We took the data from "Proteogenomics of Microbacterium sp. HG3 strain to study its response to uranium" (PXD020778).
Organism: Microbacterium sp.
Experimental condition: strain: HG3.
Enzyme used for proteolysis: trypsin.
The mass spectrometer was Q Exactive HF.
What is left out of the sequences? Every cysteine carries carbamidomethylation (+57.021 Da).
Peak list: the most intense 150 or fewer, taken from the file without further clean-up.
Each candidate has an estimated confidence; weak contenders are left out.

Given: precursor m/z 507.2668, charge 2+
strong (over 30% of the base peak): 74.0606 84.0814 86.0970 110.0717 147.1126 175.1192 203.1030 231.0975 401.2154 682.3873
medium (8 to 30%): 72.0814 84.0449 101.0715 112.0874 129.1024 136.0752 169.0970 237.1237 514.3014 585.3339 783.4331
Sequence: TETPALPER
Chance of being right: 99%
Mods: none
Elemental formula: C43H72N12O16
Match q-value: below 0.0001
Observed mass: 1012.519 Da
Ions assigned: 74.0606 is a1; 84.0449 is E-H2O immonium; 86.0970 is L/I immonium; 112.0874 is R-NH3 immonium; 169.0970 is internal PA; 175.1192 is y1; 203.1030 is a2; 231.0975 is b2; 401.2154 is y3; 514.3014 is y4; 585.3339 is y5; 682.3873 is y6; 783.4331 is y7